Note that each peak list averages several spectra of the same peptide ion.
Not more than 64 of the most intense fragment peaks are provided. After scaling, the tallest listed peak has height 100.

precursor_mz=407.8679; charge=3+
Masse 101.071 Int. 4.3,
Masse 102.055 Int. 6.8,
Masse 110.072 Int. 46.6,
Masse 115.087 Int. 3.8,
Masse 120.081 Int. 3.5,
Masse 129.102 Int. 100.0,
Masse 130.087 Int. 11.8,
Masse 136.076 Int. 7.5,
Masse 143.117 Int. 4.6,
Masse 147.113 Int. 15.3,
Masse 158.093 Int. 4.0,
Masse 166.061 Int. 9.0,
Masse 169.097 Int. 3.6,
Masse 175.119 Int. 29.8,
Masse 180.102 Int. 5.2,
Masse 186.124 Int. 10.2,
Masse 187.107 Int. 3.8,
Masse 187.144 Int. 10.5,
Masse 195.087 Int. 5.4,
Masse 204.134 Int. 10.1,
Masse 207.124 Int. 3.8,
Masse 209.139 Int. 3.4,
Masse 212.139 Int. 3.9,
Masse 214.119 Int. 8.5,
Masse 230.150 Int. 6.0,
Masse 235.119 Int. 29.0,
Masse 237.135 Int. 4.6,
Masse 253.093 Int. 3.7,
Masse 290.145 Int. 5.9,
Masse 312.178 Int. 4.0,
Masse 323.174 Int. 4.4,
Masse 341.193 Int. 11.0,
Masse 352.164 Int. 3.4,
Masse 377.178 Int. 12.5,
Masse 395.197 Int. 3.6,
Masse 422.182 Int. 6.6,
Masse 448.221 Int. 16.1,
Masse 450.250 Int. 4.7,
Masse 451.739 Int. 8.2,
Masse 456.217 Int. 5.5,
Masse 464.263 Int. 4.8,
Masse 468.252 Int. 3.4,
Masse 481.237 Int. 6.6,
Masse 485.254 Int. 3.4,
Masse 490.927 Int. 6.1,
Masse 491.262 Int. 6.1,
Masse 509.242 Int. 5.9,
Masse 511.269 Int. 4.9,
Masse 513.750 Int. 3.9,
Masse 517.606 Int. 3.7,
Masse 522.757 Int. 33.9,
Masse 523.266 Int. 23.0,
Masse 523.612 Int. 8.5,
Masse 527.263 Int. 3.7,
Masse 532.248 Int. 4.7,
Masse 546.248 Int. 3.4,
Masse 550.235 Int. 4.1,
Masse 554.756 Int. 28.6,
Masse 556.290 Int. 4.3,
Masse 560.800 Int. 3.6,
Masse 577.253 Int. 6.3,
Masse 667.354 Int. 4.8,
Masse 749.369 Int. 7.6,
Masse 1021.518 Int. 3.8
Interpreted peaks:
  102.06 imm E
  158.09 y(1)-NH3
  175.12 y(1)
  290.15 y(2)
  323.17 b(5)^2
  377.18 y(3)
  448.22 y(4)
  481.24 y(8)^2
  522.76 y(9)-CH4SO^2
  523.27 y(9)-CH4SO^2 M+1
  546.25 y(9)-NH3^2
  554.76 y(9)^2
  577.25 y(5)
Possible sequences:
1) IM[Oxidation]RLDEASDR - 0.99
PTMs: oxidation on M2; Monoisotopic mass: 1220.5819 Da; Protein: Transcription-repair-coupling factor (mfd, P30958); Residues: 412-421

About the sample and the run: Taxon: Escherichia coli. How were the ions fragmented? By HCD.